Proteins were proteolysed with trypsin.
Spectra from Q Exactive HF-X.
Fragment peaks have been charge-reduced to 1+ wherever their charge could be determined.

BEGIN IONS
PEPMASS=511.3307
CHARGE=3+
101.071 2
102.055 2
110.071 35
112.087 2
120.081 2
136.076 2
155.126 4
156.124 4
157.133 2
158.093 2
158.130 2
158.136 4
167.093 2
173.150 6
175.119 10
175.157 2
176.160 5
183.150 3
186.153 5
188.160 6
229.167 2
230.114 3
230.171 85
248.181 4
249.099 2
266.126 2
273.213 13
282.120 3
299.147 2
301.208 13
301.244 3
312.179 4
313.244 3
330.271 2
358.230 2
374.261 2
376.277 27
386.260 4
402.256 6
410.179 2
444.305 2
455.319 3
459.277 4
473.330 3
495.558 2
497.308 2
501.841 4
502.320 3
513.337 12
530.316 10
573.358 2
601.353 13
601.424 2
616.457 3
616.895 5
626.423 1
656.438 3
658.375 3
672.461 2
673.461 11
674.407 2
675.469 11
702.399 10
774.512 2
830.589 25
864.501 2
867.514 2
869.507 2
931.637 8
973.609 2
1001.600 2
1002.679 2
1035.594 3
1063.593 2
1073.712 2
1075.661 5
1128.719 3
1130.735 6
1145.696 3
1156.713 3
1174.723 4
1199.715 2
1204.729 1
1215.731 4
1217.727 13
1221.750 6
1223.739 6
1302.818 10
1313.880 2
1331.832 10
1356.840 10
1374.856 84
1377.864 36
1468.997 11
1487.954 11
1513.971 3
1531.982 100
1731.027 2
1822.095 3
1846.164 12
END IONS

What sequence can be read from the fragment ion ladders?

The precursor ion (m/z 511.3307, charge 3+) has a neutral mass of 1530.970 Da.

y ions read from the C-terminal end; the starting point is water plus a proton (19.018):
y1 376.277: +357.259 = K(+229.16)
y3 830.589: +454.312 = a gap (could be K(+229.16) + P, in either order)
y4 931.637: +101.048 = T
y5 1002.679: +71.042 = A
y6 1073.712: +71.033 = A
y7 1130.735: +57.023 = G
From the end of the y ladder to the whole peptide (MH+): 401.24 = a gap (could be A + T, after taking off the terminal +229.16, in either order)

Reading the b ions from the N-terminus, with a proton (1.007) as the start:
b1 301.208: +300.201 = A with the terminal +229.16
b2 402.256: +101.048 = T
b3 459.277: +57.021 = G
b4 530.316: +71.039 = A
b5 601.353: +71.037 = A
b6 702.399: +101.046 = T
b8 1156.713: +454.314 = a gap (could be K(+229.16) + P, in either order)
Spacing between the final b ion and MH+ minus water: 357.25 = K(+229.16)

That gives [TMT6plex]-ATGAAT[454.314]K[TMT6plex]; these steps do not settle the rest.

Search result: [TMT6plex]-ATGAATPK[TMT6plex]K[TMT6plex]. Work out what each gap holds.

The gap of 454.314 is PK[TMT6plex], calculated 454.311.
The peptide's calculated mass is 1530.970 Da.

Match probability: 99%
Fragment matches: 230.17 (intact tag), 273.21 (a1), 301.21 (b1), 374.26 (a2), 376.28 (y1), 402.26 (b2), 459.28 (b3), 501.84 (y5++), 502.32 (a4), 530.32 (b4), 573.36 (a5), 601.35 (b5), 674.41 (a6), 702.40 (b6), 830.59 (y3), 931.64 (y4), 1002.68 (y5), 1073.71 (y6), 1128.72 (a8), 1130.74 (y7), 1156.71 (b8), 1531.98 (precursor)